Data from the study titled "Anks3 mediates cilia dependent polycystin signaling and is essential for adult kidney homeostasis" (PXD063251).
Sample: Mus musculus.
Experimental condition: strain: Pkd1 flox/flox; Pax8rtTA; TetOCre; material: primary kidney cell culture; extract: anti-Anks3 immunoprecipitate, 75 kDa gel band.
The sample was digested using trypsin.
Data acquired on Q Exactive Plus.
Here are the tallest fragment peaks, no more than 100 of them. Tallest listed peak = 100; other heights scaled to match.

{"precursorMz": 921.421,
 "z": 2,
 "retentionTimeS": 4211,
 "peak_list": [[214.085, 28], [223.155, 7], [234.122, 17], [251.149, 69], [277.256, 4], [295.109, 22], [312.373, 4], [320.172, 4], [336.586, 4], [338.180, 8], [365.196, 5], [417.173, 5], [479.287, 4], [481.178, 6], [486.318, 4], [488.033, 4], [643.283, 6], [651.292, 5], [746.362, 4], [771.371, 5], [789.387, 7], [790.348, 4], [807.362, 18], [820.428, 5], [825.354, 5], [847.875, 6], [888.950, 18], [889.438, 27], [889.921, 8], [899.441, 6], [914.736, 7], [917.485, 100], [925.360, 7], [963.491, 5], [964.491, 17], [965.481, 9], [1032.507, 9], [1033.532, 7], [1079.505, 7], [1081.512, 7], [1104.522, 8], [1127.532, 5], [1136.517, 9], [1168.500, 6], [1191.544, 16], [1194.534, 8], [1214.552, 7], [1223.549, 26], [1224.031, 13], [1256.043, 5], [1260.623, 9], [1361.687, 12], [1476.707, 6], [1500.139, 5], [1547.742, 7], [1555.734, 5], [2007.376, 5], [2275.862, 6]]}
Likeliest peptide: FM[+15.9949]ADTDLDPGC[+57.0215]TLNKK
Estimated confidence: 99%
Molecular formula: C77H124N20O28S2
Calculated mass: 1840.8335 Da
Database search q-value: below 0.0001
Organism: Mus musculus
Order not fixed by the main ion series: D6-L7, G10-K16
Fragment matches:
917.49 → y8
295.11 → b2
1361.69 → y12
1032.51 → y9
1260.62 → y11
1547.74 → y14
925.36 → b8
481.18 → b4
847.88 → y15^2
1476.71 → y13
643.28 → internal PGC[+57.0215]TLN
820.43 → y7